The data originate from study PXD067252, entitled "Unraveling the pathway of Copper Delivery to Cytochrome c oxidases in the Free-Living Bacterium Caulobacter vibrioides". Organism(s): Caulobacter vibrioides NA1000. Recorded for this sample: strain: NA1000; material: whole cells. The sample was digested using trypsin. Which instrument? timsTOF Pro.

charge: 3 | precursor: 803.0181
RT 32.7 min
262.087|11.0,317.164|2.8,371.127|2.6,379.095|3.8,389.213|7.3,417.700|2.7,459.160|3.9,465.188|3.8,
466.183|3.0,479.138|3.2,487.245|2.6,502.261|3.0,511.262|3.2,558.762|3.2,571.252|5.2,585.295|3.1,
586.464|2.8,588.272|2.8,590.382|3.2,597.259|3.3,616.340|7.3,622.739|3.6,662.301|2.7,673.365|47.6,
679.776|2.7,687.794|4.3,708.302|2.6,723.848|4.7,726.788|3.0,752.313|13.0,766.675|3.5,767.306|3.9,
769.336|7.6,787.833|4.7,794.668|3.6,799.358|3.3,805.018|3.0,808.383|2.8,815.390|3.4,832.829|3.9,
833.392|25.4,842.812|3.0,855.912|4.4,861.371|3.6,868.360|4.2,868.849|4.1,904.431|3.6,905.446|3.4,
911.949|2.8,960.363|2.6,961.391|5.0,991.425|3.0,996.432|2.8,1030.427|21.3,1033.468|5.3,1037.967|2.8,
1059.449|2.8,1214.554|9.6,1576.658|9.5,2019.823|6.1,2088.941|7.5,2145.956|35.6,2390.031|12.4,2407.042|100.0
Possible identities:
- TC(cam)GC(cam)AFHPVLAC(cam)EAC(cam)GQVVDR - 0.99
Modifications: carbamidomethylation on C2, carbamidomethylation on C4, carbamidomethylation on C12 and carbamidomethylation on C15
Elemental formula: C98H155N31O32S4
Monoisotopic mass: 2406.0337 Da
Mass error: -0.5 ppm
Cleavages seen: 15 of 20
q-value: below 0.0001
Organism: Caulobacter vibrioides
Precursor neutral mass: 2406.032 Da
Peak assignments: 262.087 [b2], 389.213 [y3], 466.183 [b8 2+], 479.138 [b4], 597.259 [y10 2+], 616.340 [y5], 673.365 [y6], 687.794 [b12 2+], 752.313 [b13 2+], 769.336 [y20 3+], 787.833 [b14 2+], 815.390 [y7-H2O], 833.392 [y7], 855.912 [y15 2+], 904.431 [y8], 1030.427 [b9], 1033.468 [y9], 1059.449 [b19 2+], 1214.554 [b11], 2088.941 [y18], 2145.956 [y19], 2407.042 [precursor]